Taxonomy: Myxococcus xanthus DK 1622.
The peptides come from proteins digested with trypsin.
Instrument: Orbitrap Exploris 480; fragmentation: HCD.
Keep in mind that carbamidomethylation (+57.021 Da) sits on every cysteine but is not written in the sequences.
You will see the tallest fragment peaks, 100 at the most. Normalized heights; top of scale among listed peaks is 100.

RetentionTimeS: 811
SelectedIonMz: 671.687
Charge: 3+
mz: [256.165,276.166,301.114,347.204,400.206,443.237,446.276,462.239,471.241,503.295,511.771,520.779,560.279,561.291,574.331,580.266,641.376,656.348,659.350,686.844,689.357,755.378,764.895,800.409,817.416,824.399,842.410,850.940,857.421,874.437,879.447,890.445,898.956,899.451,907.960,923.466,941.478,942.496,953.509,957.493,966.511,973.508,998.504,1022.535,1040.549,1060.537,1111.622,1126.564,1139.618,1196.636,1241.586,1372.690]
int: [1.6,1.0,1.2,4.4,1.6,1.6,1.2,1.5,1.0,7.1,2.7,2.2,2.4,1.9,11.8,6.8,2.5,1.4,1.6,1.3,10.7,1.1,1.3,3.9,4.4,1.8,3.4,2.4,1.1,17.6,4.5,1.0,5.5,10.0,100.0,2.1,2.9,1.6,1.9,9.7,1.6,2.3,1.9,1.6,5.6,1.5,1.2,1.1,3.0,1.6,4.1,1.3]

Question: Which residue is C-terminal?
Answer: Arginine [R].

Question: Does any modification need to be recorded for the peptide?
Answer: No, none.

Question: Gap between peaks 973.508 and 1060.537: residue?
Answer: They sit 87.029 apart, and that matches serine (S) (residue mass 87.032).

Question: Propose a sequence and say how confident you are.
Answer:
1) VVGGTARPGSASVGQDAGVATR | 99%

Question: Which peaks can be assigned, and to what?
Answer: 276.166 = y2+, 347.204 = y3+, 446.276 = y4+, 503.295 = y5+, 574.331 = y6+, 689.357 = y7+, 817.416 = y8+, 874.437 = y9+, 973.508 = y10+, 1060.537 = y11+, 1372.690 = y15+, 686.844 = y15++, 764.895 = y16++, 800.409 = y17++, 850.940 = y18++, 879.447 = y19++, 907.960 = y20++, 957.493 = y21++, 256.165 = b3+, 641.376 = b7+, 953.509 = b11+, 1040.549 = b12+, 520.779 = b12++, 1139.618 = b13+, 1196.636 = b14+, 400.206 = y8-H2O++, 898.956 = y20-H2O++, 899.451 = y20-NH3++, 1022.535 = b12-H2O+, 511.771 = b12-H2O++, 1111.622 = a13+, 301.114 = int GQD

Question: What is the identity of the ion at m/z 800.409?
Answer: m/z 800.409 is assigned as y17++, that is, the last 17 residues (ARPGSASVGQDAGVATR), charge 2+.

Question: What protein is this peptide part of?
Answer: 4-hydroxy-tetrahydrodipicolinate reductase (dapB, Q1CZV9), residues 29 to 50.